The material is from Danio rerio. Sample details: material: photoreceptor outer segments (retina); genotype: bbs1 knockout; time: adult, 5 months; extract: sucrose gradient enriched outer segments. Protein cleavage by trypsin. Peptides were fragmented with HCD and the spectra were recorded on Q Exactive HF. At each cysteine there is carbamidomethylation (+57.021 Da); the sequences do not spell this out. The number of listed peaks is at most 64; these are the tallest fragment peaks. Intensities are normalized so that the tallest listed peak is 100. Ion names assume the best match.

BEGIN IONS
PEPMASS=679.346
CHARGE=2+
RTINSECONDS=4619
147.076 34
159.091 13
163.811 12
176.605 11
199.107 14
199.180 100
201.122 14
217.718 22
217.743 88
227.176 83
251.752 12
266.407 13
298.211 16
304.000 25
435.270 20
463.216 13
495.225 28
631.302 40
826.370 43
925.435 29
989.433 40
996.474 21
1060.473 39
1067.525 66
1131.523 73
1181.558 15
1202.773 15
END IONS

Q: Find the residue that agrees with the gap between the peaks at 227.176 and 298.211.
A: Measured gap 71.035 versus residue mass 71.037: a match to alanine (A).

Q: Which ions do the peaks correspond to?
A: 435.27 -> y3 | 826.37 -> y6 | 989.43 -> y7 | 495.23 -> y7^2 | 1060.47 -> y8 | 1131.52 -> y9 | 227.18 -> b2 | 298.21 -> b3 | 925.44 -> y7-CH4SO | 996.47 -> y8-CH4SO | 199.18 -> a2

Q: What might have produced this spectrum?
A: ILAAYM[+15.9949]EDFLR - confident, 99%

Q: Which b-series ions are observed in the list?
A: b2 and b3.

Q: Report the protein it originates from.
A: Phosphoserine aminotransferase (psat1, Q803I7), residues 355 to 365.

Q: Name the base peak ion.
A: Ion a2 is the peak at m/z 199.180: the first 2 residues (IL), charge 1+, minus CO.